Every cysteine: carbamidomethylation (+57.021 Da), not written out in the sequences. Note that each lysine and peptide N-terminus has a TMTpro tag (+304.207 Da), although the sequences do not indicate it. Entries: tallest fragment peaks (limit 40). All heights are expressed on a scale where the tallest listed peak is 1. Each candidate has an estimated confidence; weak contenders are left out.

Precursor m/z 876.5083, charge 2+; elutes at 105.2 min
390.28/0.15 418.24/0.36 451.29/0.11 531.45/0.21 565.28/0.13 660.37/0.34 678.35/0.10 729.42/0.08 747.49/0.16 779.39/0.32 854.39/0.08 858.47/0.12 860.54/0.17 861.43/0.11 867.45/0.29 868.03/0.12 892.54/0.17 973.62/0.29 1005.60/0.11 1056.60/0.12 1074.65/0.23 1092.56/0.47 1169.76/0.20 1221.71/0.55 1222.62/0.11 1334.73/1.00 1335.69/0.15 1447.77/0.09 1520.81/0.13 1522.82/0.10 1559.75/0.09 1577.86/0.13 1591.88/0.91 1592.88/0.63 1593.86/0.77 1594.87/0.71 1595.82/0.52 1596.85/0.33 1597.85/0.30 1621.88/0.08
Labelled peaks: 390.28 a1 | 418.24 b1 | 531.45 b2 | 565.28 y5 | 660.37 b3 | 678.35 y6 | 729.42 b4-H2O | 747.49 b4 | 779.39 y7 | 860.54 b5 | 861.43 b5 isotope | 867.45 prec-H2O 2+ | 892.54 y8 | 973.62 b6 | 1005.60 y9 | 1056.60 b7-H2O | 1074.65 b7 | 1092.56 y10 | 1169.76 b8-H2O | 1221.71 y11 | 1222.62 y11 isotope | 1334.73 y12 | 1335.69 y12 isotope | 1577.86 b12
Best match: LLESLLTLSSSER (confident)
Modifications: only the fixed ones; Chemical formula: C70[13C]7H135N17[15N]2O26; Calculated monoisotopic mass: 1751.0001 Da; Explained intensity: 54%

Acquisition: Sample origin: Streptomyces formicae. Sample details: material: whole-cell biomass; medium: SFM agar; time: 5 days growth. enzyme=trypsin. Acquisition details: instrument Orbitrap Eclipse, fragmentation CID. Fragment tolerance: 0.5 m/z.